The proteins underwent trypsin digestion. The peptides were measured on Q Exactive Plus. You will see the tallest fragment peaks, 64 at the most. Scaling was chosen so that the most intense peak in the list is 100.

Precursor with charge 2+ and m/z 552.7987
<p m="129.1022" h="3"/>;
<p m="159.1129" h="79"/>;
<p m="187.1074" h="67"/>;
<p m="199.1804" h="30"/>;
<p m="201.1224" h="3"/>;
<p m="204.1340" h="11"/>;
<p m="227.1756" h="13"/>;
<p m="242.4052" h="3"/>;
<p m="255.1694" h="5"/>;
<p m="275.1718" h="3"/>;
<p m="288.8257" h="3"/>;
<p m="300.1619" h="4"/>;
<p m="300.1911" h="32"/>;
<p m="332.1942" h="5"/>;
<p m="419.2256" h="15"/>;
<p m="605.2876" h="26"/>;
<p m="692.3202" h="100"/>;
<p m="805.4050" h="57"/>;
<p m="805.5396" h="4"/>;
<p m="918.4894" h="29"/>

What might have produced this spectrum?
SVIISGESGAGK
How sure: confident, 99%
Other contenders: nothing close

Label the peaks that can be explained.
129.1022 y1-H2O; 159.1129 a2; 187.1074 b2; 199.1804 int. II-CO; 201.1224 int. IS; 204.1340 y2; 227.1756 int. II; 275.1718 y3; 300.1911 b3; 332.1942 y4; 419.2256 y5; 605.2876 y7; 692.3202 y8; 805.4050 y9; 918.4894 y10

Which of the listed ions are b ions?
b2 and b3.